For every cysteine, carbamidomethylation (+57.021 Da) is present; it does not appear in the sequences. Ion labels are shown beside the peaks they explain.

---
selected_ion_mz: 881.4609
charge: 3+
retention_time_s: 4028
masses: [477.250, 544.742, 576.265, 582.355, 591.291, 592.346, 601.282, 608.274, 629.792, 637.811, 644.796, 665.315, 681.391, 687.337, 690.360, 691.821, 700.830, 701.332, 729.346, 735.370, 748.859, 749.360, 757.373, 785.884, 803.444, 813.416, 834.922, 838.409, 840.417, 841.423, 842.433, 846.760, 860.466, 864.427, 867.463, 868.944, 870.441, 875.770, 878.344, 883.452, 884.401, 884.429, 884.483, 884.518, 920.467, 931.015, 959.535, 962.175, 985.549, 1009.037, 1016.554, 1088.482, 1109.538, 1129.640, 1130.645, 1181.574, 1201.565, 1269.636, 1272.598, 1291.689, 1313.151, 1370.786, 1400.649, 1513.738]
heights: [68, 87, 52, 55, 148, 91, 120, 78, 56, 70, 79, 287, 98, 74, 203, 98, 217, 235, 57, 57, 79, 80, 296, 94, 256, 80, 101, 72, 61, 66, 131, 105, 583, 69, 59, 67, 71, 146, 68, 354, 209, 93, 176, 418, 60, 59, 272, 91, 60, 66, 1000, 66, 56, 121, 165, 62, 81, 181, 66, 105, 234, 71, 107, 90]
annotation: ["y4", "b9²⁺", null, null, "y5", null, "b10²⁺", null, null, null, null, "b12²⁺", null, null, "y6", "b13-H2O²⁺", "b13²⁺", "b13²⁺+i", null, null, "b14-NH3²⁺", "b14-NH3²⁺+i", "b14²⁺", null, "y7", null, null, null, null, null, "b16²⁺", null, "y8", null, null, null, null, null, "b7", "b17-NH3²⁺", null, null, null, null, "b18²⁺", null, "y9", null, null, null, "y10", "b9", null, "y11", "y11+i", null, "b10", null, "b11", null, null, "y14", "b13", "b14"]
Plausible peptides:
  YFHSNDNPIIAGALLGVGIVNCGIK - 99%
Modifications: only the fixed ones
Molecular formula: C119H188N32O34S
Theoretical neutral mass: 2641.3686 Da
Precursor error: -2.9 ppm
Matched intensity: 60%
Neutral mass: 2641.361 Da
Residues the ladder does not order: Y1-N7, P8-I9, C22-K25

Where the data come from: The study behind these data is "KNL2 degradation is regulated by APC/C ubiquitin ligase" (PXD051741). Species sampled: Arabidopsis thaliana. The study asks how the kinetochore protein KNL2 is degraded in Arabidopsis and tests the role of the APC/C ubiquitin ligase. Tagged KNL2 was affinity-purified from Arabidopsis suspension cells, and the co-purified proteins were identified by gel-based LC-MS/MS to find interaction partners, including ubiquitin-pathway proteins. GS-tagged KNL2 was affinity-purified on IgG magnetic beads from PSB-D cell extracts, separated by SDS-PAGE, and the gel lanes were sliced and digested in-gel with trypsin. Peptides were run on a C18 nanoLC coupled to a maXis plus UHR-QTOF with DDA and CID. Sample conditions: extract: IgG bead affinity purification, in-gel tryptic digest. The protease here was trypsin. MS instrument: maXis.